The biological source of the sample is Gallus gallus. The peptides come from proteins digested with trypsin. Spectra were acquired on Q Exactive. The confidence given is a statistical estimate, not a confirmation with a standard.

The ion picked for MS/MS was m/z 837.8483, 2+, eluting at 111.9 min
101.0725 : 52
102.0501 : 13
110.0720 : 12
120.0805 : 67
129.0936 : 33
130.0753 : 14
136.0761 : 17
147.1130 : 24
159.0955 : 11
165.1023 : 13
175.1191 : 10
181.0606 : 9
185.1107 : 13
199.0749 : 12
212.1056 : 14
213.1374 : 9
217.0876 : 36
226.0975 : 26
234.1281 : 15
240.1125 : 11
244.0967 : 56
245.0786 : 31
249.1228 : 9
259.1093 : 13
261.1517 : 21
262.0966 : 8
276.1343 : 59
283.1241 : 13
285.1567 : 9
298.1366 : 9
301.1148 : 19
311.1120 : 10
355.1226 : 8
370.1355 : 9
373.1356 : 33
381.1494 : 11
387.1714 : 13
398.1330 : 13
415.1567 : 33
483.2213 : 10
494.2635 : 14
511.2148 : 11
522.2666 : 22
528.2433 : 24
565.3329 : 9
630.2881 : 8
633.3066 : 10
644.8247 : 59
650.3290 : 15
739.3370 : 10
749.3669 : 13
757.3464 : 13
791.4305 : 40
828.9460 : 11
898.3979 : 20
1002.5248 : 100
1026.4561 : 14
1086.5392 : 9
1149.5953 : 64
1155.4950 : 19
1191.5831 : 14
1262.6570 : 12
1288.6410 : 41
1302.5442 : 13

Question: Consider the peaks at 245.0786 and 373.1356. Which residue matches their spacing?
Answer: The gap amounts to 128.0570; the matching residue is glutamine (Q) at residue mass 128.0586.

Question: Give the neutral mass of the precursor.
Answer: 1673.682 Da, calculated as (m/z − 1.00728) × 2.

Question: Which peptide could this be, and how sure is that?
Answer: DEQFEQC(mmts)VQNFNK
Confidence in the match: high, 99%

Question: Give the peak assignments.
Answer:
101.07,immonium Q
120.08,immonium F
147.11,y1
245.08,b2
261.15,y2
355.12,b3-H2O
373.14,b3
522.27,y4
633.31,y5-NH3
650.33,y5
898.40,y7
1026.46,y8
1155.50,y9
1302.54,y10